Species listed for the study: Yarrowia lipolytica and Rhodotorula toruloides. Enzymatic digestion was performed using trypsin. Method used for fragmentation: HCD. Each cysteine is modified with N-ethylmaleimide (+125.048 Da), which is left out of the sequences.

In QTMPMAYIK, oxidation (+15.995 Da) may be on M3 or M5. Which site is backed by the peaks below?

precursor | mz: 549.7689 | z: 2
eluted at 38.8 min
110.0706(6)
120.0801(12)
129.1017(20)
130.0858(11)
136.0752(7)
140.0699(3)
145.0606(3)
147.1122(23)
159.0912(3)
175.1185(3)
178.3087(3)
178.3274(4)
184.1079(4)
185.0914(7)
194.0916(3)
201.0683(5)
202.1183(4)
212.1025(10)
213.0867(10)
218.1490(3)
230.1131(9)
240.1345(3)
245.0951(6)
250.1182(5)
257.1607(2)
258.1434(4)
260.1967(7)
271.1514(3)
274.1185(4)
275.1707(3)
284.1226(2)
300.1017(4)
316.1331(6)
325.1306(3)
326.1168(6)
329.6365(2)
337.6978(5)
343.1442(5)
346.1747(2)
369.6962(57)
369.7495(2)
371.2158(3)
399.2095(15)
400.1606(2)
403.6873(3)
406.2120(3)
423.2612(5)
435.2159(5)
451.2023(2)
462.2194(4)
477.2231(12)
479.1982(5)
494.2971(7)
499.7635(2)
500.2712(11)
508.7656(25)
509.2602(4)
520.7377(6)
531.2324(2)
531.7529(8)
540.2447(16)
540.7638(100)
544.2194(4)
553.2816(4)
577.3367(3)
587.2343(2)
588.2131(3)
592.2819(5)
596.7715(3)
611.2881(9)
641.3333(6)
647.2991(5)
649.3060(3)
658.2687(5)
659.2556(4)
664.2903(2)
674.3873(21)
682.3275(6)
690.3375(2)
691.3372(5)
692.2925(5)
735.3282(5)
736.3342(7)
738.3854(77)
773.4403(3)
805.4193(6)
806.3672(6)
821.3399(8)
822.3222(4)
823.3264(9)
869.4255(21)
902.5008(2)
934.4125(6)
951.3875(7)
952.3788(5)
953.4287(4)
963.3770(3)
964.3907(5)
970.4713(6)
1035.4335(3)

Ion(s) y_6++ at 369.6962, y_5 at 641.3333 and y_6 at 738.3854: match for M5, no match for M3. Site assignment: M5 (QTMPM(+15.99)AYIK).

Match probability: 0.99
Peaks accounted for: y_1-H2O (129.10), y_1-NH3 (130.09), Imm-Y (136.08), y_1 (147.11), a_2 (202.12), b_2-H2O (212.10), b_2-NH3 (213.09), b_2 (230.11), int. PM(+15.99) (245.10), y_2 (260.20), int. PM(+15.99)A (316.13), y_6-CH4SO++ (337.70), b_3-H2O (343.14), y_6++ (369.70), y_3 (423.26), y_7++ (435.22), y_8-NH3++ (477.22), int. PM(+15.99)AY (479.20), y_4 (494.30), parent-H2O++ (540.76), y_5-CH4SO (577.34), b_5-H2O (587.23), b_5-NH3 (588.21), int. PM(+15.99)AYI (592.28), y_5 (641.33), b_6-H2O (658.27), b_6-NH3 (659.26), y_6-CH4SO (674.39), y_6 (738.39), b_7-NH3 (822.32), y_7 (869.43), b_8-H2O (934.41), y_8 (970.47)